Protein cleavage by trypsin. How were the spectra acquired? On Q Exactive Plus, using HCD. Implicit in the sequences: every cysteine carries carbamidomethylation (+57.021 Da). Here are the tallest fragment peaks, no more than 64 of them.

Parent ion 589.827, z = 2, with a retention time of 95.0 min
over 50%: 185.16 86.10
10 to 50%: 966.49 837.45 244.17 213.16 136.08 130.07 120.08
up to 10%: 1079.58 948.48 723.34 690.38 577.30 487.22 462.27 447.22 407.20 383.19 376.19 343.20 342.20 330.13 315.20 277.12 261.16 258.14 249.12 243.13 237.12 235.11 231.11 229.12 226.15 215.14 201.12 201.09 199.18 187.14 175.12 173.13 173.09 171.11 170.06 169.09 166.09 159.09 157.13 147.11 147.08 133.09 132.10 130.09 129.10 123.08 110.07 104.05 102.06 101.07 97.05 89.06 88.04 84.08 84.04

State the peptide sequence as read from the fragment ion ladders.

A neutral mass of 1177.639 Da follows from the precursor at m/z 589.827 with charge 2+.

y series from the C-terminal end, starting value H2O + H+ (19.018):
y1 147.11: +128.09 = K
y2 244.17: +97.06 = P
y3 315.20: +71.03 = A
y4 462.27: +147.07 = F
y5 577.30: +115.03 = D
y6 690.38: +113.08 = L/I
y7 837.45: +147.07 = F
y8 966.49: +129.04 = E
y9 1079.58: +113.09 = L/I
End of the y ladder to MH+: 99.07 = V

b fragments, read from the N-terminus, starting with one proton (1.007):
b2 213.16: +212.15 = tentatively L/I + V, order unknown
b3 342.20: +129.04 = E

Result: VLEFLDFAPK, 1177.638 Da (calculated). The mass differences alone cannot distinguish L from I.

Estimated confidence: confident, 99%
Interpreted peaks: 84.04 imm E-H2O, 84.08 imm K-NH3, 86.10 imm L/I, 88.04 imm D, 102.06 imm E, 120.08 imm F, 129.10 y1-H2O, 130.09 y1-NH3, 147.11 y1, 185.16 a2, 201.12 int. LD-CO, 213.16 b2, 215.14 int. LE-CO, 226.15 y2-H2O, 229.12 int. LD, 243.13 int. LE, 244.17 y2, 249.12 int. EF-CO, 261.16 int. FL, 277.12 int. EF, 315.20 y3, 342.20 b3, 376.19 int. FLD, 447.22 int. LDFA, 462.27 y4, 577.30 y5, 690.38 y6, 837.45 y7, 948.48 y8-H2O, 966.49 y8, 1079.58 y9